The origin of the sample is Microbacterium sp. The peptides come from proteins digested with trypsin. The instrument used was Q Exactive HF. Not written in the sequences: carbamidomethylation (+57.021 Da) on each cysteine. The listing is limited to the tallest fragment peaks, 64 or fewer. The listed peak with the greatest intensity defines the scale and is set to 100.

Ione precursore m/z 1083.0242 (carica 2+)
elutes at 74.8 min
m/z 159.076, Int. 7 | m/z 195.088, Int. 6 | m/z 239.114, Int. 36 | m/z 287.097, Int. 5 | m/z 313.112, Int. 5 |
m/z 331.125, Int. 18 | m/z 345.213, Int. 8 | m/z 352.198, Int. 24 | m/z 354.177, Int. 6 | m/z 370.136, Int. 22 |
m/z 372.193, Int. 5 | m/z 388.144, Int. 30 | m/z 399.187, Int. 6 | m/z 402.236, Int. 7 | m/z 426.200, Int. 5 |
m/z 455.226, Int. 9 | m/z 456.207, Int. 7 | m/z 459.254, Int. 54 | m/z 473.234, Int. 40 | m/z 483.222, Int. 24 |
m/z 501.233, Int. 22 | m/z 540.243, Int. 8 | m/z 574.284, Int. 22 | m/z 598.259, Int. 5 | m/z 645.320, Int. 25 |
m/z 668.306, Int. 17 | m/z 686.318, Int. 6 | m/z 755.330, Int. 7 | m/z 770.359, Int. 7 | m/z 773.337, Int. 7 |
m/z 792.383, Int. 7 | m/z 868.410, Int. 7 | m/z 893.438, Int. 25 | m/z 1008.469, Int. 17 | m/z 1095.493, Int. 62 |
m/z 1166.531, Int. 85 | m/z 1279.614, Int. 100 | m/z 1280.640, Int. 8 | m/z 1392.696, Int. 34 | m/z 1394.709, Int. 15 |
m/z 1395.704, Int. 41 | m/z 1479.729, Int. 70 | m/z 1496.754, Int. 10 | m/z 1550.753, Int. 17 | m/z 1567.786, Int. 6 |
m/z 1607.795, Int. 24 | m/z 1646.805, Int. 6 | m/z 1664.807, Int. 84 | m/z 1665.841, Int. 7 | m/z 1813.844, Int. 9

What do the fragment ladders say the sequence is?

Precursor: m/z 1083.0242; charge: 2+; neutral mass: 2164.034 Da.

The y ions, taken from the C-terminus, build up from water plus a proton (19.018):
y? 345.213: +326.195 = an unread stretch
y? 402.236: +57.023 = G
y? 459.254: +57.018 = G
y? 574.284: +115.030 = D
y? 645.320: +71.036 = A
y? 792.383: +147.063 = F
y? 893.438: +101.055 = T
y? 1008.469: +115.031 = D
y? 1095.493: +87.024 = S
y? 1166.531: +71.038 = A
y? 1279.614: +113.083 = L/I
y? 1392.696: +113.082 = L/I
y? 1479.729: +87.033 = S
y? 1550.753: +71.024 = A
y? 1664.807: +114.054 = a gap consistent with N, or G + G
Delta mass, final y ion to intact peptide (MH+): 500.23 = an unread stretch

Stepping through the b ions from the N-terminus, beginning from a proton (1.007):
b2 159.076: +158.069 = a gap that fits A + S, or G + T (order open)
b4 331.125: +172.049 = a gap that fits D + G (order open)
b5 388.144: +57.019 = G
b6 501.233: +113.089 = L/I
b? 686.318: +185.085 = a gap that fits A + N, or G + Q (order open)
b? 773.337: +87.019 = S

That gives {158.069}{172.049}GL{114.054}ASLLASDTFADGG{326.195}; these steps do not settle the rest. L = Leu or Ile.

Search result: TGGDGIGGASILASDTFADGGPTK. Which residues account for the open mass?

The gap of 158.069 is TG, calculated 158.069.
The gap of 172.049 is GD, calculated 172.048.
The gap of 114.054 is GG, calculated 114.043.
The gap of 326.195 is PTK, calculated 326.195.
Whole peptide: calculated 2164.028 Da, measured 2164.034.

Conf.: 0.99
Fragment matches:
345.213,y3
402.236,y4
459.254,y5
574.284,y6
645.320,y7
792.383,y8
893.438,y9
1008.469,y10
1095.493,y11
1166.531,y12
1279.614,y13
1392.696,y14
1479.729,y15
1550.753,y16
1607.795,y17
1664.807,y18
159.076,b2
331.125,b4
388.144,b5
501.233,b6
686.318,b9
773.337,b10
1646.805,y18-H2O
313.112,b4-H2O
370.136,b5-H2O
483.222,b6-H2O
540.243,b7-H2O
668.306,b9-H2O
755.330,b10-H2O
868.410,b11-H2O
473.234,a6
287.097,int(GGDG)